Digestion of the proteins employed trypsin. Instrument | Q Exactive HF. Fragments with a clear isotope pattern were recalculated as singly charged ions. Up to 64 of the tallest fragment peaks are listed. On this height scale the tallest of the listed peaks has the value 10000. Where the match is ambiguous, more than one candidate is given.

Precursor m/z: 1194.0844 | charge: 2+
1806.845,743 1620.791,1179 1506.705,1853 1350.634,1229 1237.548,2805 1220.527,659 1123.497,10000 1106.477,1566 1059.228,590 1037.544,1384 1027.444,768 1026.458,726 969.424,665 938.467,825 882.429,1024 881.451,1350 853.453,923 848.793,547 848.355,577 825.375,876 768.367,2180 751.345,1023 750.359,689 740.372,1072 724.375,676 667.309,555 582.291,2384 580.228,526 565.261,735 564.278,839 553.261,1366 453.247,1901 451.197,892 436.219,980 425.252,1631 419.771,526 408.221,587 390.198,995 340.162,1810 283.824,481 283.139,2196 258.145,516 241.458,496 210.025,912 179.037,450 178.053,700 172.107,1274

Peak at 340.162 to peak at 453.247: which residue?
Measured gap 113.085 versus residue mass 113.084: a match to leucine or isoleucine (L/I).

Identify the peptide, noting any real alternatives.
PGQGLEWIGVINPGSGGTNYNEK
How sure: 99%
Other contenders: n/a

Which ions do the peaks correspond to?
| m/z | ion |
|---|---|
| 390.198 | y3 |
| 553.261 | y4 |
| 667.309 | y5 |
| 825.375 | y7 |
| 969.424 | y9 |
| 1026.458 | y10 |
| 1123.497 | y11 |
| 1237.548 | y12 |
| 1350.634 | y13 |
| 1506.705 | y15 |
| 283.139 | b3 |
| 340.162 | b4 |
| 453.247 | b5 |
| 582.291 | b6 |
| 768.367 | b7 |
| 881.451 | b8 |
| 938.467 | b9 |
| 1037.544 | b10 |
| 258.145 | y2-H2O |
| 1106.477 | y11-NH3 |
| 1220.527 | y12-NH3 |
| 436.219 | b5-NH3 |
| 564.278 | b6-H2O |
| 565.261 | b6-NH3 |
| 750.359 | b7-H2O |
| 751.345 | b7-NH3 |
| 425.252 | a5 |
| 740.372 | a7 |
| 853.453 | a8 |

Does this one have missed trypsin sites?
Missed sites: 0.

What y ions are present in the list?
y3, y4, y5, y7, y9, y10, y11, y12, y13 and y15.